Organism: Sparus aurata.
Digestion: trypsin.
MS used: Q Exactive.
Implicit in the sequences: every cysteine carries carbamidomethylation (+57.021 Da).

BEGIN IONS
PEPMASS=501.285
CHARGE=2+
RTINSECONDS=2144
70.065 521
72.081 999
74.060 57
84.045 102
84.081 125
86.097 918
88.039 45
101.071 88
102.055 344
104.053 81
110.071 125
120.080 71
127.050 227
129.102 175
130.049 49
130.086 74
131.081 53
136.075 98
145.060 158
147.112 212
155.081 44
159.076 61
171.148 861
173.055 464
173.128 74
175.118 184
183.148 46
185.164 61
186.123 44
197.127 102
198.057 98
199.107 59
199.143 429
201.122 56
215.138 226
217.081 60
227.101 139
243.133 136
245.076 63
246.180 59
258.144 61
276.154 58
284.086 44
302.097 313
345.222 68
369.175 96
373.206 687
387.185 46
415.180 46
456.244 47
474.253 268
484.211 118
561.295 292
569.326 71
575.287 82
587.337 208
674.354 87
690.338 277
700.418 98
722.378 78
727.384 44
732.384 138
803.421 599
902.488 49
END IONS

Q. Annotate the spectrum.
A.
* 175.118 = y1
* 345.222 = y3
* 561.295 = y5
* 690.338 = y6
* 803.421 = y7
* 902.488 = y8
* 199.143 = b2
* 171.148 = a2
* 215.138 = internal LE-CO
* 217.081 = internal ES
* 243.133 = internal LE
* 387.185 = internal SEAV
* 72.081 = immonium V
* 84.045 = immonium E-H2O
* 86.097 = immonium L/I
* 102.055 = immonium E

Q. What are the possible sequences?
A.
* VVLESEAVR [0.99]

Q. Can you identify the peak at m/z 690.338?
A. m/z 690.338 is due to y6, that is, the last 6 residues (ESEAVR), charge 1+.